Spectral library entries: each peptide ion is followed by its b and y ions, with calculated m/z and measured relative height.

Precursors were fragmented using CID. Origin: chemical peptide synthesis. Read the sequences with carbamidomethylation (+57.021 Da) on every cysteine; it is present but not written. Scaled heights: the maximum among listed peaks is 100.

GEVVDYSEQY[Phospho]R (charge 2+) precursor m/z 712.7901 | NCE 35
286.140=25% = b3, 385.208=16% = b4, 418.149=13% = y2, 463.176=1% = y6^2+, 500.235=12% = b5
520.690=2% = y7^2+, 546.207=13% = y3, 570.224=20% = y8^2+, 619.758=31% = y9^2+, 663.298=34% = b6
675.250=13% = y4, 684.279=7% = y10^2+, 750.330=9% = b7, 762.282=68% = y5, 879.373=5% = b8
925.345=50% = y6, 1007.432=7% = b9, 1040.372=100% = y7, 1139.441=37% = y8, 1238.509=2% = y9
1250.461=6% = b10

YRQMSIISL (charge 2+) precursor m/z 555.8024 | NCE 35
219.134=45% = y2, 320.172=2% = b2, 332.218=16% = y3, 333.655=2% = b5^2+, 390.197=2% = b6^2+
445.302=3% = y4, 446.739=16% = b7^2+, 448.230=2% = b3, 474.271=1% = y8^2+, 490.255=90% = b8^2+
532.334=15% = y5, 579.271=8% = b4, 666.303=6% = b5, 779.387=43% = b6, 791.433=2% = y7
892.471=100% = b7, 979.503=9% = b8

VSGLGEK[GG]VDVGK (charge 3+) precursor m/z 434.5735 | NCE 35
147.113=1% = y1, 187.108=14% = b2, 204.134=4% = y2, 244.129=2% = b3, 303.203=17% = y3
357.213=5% = b4, 380.222=13% = y6^2+, 393.211=3% = b7^2+, 418.230=15% = y4, 444.743=2% = y7^2+
473.254=24% = y8^2+, 500.259=13% = b9^2+, 517.298=15% = y5, 529.796=7% = y9^2+, 543.277=9% = b6
549.793=4% = b10^2+, 558.306=83% = y10^2+, 601.822=100% = y11^2+, 759.436=2% = y6, 785.415=2% = b7
945.500=1% = y8

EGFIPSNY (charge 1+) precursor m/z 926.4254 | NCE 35
296.124=3% = y2, 383.156=1% = y3, 447.224=1% = b4, 480.209=100% = y4, 593.293=5% = y5
631.309=1% = b6, 745.352=5% = b7

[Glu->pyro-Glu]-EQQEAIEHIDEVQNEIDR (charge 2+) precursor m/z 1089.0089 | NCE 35
368.156=13% = b3, 403.230=5% = y3, 497.199=25% = b4, 532.273=5% = y4, 568.236=36% = b5
646.315=15% = y5, 681.320=13% = b6, 684.331=10% = y11^2+, 748.852=3% = y12^2+, 774.374=24% = y6
805.394=7% = y13^2+, 810.363=4% = b7, 823.376=1% = b14^2+, 840.913=23% = y14^2+, 873.442=35% = y7
887.898=2% = b15^2+, 905.434=7% = y15^2+, 947.422=52% = b8, 969.464=4% = y16^2+, 1002.485=56% = y8
1033.493=2% = y17^2+, 1060.506=32% = b9, 1117.512=100% = y9, 1175.533=39% = b10, 1230.596=64% = y10
1304.575=27% = b11, 1367.655=87% = y11, 1403.644=24% = b12, 1496.698=68% = y12, 1531.702=12% = b13
1609.782=15% = y13, 1645.745=4% = b14, 1680.819=5% = y14, 1774.788=7% = b15, 1809.861=1% = y15
1887.872=4% = b16

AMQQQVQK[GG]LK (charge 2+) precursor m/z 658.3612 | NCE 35
203.085=3% = b2, 260.197=16% = y2, 331.143=12% = b3, 429.264=2% = y6^2+, 459.202=9% = b4
493.293=3% = y7^2+, 502.335=53% = y3, 528.766=2% = b8^2+, 557.322=41% = y8^2+, 585.308=3% = b9^2+
587.261=25% = b5, 622.843=17% = y9^2+, 630.393=100% = y4, 686.329=27% = b6, 729.462=72% = y5
814.388=14% = b7, 857.520=50% = y6, 985.579=46% = y7, 1056.526=19% = b8, 1113.637=9% = y8
1169.609=36% = b9

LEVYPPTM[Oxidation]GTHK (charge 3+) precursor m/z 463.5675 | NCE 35
243.134=29% = b2, 342.202=7% = b3, 442.718=57% = y8^2+, 505.266=2% = b4, 524.250=21% = y9^2+
573.784=100% = y10^2+, 638.306=16% = y11^2+, 787.377=2% = y7, 884.429=6% = y8